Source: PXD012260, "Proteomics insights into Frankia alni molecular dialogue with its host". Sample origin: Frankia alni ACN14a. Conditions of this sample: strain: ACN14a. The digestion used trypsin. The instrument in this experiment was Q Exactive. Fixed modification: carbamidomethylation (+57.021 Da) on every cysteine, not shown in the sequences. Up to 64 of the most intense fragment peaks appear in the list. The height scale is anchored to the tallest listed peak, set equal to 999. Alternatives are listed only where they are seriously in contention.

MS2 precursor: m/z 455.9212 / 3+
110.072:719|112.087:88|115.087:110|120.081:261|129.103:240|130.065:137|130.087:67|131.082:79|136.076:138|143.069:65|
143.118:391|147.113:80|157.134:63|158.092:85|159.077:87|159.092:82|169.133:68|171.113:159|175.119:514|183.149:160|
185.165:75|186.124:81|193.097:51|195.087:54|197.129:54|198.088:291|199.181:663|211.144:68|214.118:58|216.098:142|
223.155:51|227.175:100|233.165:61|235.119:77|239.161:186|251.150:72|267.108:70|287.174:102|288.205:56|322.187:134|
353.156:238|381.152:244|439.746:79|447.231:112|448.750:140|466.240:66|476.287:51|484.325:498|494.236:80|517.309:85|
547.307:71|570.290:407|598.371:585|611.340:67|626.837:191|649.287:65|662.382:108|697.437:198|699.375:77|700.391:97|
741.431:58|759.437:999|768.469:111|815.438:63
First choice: LLGGEHPTTLTAR (0.99)
Precursor error: +0.4 ppm; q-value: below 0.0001; Species: Frankia alni; Neutral mass: 1364.742 Da; Order taken from the database: G3-E5, T8-A12
Interpreted peaks: immonium H 110.072, immonium R-NH3 112.087, y1-NH3 158.092, y1 175.119, a2 199.181, b2 227.175, internal GGEH 381.152, y8-H2O++ 439.746, y8++ 448.750, y11++ 570.290, y12++ 626.837, y6 662.382, y7-H2O 741.431, y7 759.437
Another precursor seems to contribute: GSAVNPVLR, charge 2, m/z 456.77; its peaks: b3 216.098, y2 288.205, y4 484.325, y6 697.437, y7 768.469